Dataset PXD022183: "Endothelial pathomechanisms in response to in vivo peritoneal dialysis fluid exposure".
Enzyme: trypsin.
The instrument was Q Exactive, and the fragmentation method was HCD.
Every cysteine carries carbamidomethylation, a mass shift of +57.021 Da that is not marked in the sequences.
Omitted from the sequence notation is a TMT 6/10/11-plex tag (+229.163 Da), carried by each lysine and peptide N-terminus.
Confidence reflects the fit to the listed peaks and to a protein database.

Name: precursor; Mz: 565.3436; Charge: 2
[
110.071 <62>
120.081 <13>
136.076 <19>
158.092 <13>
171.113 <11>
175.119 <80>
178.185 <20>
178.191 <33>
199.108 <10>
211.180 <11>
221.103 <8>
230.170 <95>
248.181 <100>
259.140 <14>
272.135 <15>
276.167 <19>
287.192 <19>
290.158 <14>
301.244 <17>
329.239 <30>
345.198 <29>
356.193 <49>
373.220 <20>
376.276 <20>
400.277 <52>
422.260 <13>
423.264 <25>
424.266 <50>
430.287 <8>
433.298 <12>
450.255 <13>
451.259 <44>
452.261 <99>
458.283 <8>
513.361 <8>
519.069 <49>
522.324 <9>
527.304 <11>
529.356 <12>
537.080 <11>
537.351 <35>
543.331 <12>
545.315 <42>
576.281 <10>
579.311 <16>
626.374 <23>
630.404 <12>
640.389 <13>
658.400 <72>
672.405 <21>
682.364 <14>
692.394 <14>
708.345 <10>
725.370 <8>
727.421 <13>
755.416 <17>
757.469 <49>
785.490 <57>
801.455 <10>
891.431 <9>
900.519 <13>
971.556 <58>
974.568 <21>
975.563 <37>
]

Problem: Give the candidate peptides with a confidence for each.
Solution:
  DISLVPTR 99%

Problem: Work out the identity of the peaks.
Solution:
- y_1, 175.119
- y_2, 276.167
- y_3, 373.220
- y_6, 672.405
- y_7, 785.490
- b_1, 345.198
- b_2, 458.283
- b_3, 545.315
- b_4, 658.400
- b_5, 757.469
- y_1-17, 158.092
- y_2-17, 259.140
- y_3-17, 356.193
- b_3-18, 527.304
- b_4-18, 640.389
- a_2, 430.287
- a_4, 630.404
- intact tag, 230.170

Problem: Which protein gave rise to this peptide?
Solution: Pleckstrin homology domain-containing family A member 6 (PLEKHA6, Q9Y2H5), residues 747 to 754.

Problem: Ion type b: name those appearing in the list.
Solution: b1, b2, b3, b4 and b5.

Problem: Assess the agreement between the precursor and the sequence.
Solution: Expected m/z 565.3426; deviation +1.8 ppm.